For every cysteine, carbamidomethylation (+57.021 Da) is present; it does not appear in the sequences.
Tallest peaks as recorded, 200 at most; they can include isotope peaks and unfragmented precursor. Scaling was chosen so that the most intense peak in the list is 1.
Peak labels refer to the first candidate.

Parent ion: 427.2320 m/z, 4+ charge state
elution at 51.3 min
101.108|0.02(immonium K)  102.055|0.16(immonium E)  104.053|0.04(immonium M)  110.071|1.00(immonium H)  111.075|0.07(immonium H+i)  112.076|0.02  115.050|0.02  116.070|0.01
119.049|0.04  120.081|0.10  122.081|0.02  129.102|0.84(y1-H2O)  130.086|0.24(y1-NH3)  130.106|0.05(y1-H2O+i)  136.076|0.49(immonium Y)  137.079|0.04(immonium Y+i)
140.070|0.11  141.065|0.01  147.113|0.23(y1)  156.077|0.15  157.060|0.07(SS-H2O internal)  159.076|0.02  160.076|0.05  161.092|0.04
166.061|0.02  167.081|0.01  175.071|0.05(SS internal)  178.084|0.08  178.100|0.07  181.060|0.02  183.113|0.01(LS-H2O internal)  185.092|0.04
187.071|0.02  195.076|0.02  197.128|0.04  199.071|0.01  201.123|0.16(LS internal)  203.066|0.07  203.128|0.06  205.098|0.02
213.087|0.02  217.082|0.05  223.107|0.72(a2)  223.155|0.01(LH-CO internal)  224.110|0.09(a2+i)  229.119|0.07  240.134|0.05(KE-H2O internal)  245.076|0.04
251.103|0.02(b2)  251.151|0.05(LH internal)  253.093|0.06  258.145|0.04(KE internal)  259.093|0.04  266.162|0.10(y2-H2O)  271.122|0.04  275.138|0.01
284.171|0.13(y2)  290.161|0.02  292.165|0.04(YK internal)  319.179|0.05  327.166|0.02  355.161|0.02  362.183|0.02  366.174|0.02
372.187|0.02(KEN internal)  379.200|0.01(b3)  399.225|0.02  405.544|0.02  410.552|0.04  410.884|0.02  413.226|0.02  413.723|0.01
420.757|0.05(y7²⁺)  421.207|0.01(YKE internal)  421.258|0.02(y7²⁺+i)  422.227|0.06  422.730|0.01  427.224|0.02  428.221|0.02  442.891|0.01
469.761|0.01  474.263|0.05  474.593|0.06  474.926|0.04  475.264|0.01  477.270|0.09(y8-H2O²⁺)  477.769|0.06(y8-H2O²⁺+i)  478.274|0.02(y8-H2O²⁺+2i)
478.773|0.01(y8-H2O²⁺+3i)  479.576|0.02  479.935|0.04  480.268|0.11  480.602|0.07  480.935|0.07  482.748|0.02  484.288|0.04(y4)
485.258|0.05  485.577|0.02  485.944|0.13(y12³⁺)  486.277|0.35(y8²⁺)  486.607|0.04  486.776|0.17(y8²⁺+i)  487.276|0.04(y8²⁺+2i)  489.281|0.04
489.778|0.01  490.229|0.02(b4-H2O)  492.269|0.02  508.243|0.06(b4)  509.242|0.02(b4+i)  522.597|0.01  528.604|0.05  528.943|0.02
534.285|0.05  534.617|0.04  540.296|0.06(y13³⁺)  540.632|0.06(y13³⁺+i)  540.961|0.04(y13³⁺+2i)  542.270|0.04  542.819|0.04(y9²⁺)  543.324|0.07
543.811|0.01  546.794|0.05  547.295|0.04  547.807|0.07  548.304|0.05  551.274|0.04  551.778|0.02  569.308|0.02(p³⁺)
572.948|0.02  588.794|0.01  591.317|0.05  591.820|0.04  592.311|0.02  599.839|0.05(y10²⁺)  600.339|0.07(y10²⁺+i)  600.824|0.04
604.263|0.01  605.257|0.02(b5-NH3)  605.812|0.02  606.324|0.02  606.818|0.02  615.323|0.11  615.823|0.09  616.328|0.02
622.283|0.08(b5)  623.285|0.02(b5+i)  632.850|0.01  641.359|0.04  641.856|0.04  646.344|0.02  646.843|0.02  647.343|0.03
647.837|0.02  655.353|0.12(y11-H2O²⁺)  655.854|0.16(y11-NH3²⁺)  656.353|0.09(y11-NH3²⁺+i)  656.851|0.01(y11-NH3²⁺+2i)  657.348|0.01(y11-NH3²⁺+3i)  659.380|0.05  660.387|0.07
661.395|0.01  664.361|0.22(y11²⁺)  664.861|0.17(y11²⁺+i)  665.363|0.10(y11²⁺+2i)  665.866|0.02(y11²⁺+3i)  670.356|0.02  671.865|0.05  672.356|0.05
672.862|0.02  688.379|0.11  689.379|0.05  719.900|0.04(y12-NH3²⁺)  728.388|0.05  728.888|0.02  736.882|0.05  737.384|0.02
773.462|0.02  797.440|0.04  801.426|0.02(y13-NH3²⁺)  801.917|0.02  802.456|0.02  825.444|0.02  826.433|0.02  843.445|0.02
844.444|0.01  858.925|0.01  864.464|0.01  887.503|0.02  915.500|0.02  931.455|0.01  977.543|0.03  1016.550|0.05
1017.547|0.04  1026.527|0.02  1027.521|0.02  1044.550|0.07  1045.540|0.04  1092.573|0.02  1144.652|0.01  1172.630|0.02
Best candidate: SYKENIMRLSSLHK [0.99]
Modifications: none; Calculated monoisotopic mass: 1704.8981 Da; Mass error: +0.5 ppm; Share of listed intensity explained: 60%; Backbone bonds with an ion: 10 of 13; Precursor neutral mass: 1704.899 Da

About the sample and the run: Species sampled: Homo sapiens. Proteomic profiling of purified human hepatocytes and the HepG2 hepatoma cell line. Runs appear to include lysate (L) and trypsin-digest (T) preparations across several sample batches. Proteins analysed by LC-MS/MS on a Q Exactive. Experimental condition: method: Q Exactive, LC-MS/MS. Peptides were produced with trypsin as the protease. Precursor fragmentation: HCD.